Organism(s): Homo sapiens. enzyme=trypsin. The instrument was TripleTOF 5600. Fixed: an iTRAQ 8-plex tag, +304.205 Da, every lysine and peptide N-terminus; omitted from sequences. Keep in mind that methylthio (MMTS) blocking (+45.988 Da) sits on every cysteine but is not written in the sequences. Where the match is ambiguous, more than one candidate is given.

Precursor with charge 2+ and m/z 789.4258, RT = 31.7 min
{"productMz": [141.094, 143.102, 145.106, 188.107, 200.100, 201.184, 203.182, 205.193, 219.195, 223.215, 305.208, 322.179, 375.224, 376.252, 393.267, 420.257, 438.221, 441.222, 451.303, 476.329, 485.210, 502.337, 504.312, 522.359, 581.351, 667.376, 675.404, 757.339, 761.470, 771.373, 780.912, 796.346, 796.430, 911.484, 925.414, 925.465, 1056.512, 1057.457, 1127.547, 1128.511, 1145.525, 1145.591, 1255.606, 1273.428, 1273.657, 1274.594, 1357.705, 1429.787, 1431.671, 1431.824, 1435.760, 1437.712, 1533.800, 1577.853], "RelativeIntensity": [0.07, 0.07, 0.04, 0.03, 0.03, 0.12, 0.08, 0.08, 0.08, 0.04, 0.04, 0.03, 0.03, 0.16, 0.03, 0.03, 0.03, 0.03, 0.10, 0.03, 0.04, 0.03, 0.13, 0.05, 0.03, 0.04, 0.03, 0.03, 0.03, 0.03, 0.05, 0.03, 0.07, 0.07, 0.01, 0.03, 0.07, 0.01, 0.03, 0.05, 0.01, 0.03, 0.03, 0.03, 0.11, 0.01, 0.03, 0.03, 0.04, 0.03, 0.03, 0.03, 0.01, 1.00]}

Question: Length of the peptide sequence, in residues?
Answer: Its length is 8 residues.

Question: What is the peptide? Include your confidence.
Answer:
* AQYEEMAK (99%)

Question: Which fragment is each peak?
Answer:
mz,ion
376.252,b1
504.312,b2
522.359,y2
667.376,b3
780.912,precursor-NH3++
911.484,y5
925.465,b5
1056.512,b6
1127.547,b7
1577.853,precursor

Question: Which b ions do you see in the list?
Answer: b1, b2, b3, b5, b6 and b7.

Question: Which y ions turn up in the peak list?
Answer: y2 and y5.

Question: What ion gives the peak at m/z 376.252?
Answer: At m/z 376.252 the ion is b1, which denotes the first residue (A), charge 1+.

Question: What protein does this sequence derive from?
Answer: Keratin, type II cytoskeletal 7 (KRT7, P08729), residues 266 to 273.